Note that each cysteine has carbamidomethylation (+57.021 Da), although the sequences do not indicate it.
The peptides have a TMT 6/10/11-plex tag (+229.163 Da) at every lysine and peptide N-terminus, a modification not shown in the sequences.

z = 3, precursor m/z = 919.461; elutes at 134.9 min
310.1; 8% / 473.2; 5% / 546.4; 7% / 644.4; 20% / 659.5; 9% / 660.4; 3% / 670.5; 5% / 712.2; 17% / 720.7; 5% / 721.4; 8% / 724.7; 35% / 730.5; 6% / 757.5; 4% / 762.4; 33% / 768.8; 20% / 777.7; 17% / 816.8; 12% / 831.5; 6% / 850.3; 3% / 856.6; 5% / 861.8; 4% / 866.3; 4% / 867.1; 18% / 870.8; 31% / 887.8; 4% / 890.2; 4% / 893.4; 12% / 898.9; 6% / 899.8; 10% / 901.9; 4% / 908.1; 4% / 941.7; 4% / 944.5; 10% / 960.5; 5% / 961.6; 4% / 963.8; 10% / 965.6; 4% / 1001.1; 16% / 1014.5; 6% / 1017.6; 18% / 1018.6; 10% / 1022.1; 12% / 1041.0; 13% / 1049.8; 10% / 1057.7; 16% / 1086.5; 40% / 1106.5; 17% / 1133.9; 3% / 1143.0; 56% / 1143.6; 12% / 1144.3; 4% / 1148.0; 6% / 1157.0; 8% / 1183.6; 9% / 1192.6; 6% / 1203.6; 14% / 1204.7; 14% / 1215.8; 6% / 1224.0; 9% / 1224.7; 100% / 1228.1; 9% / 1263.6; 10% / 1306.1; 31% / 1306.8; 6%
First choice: EHEVEVNGTDTLWGETALTAAAGR (99%)
Modified residues: only the fixed ones
Calculated mass: 2755.3616 Da
Bonds covered: 12 of 23
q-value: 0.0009
Protein: Protein TANC1 (TANC1, Q9C0D5)
Neutral mass: 2755.361 Da
Fragment annotation: 1224.7 b9, 724.7 b4, 870.8 b13^2+, 1017.6 y11, 1106.5 b8-NH3 or b18^2+, 777.7 b12^2+, 1057.7 y21-H2O^2+, 1203.6 y12, 1204.7 y12 isotope, 1049.8 b17^2+, 1263.6 b22^2+, 1018.6 y11 isotope, 963.8 b15^2+, 659.5 y7, 1157.0 b19^2+, 546.4 y6, 831.5 y9, 730.5 y8, 960.5 y10, 670.5 b10^2+, 961.6 y10 isotope, 660.4 y7 isotope

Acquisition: Sample organism: Homo sapiens. Recorded for this sample: run type: fraction series; strain: Jurkat; material: cells; health: T-cell acute lymphoblastic leukemia cell line; time: 4 hours; tmt channels: vehicle (DMSO) x3, ALV1 1 µM, ALV2 1 µM; fraction: 24. Digestion: trypsin. Setup: Orbitrap Fusion Lumos, CID. The fragment scans are low resolution (about ±0.5 m/z).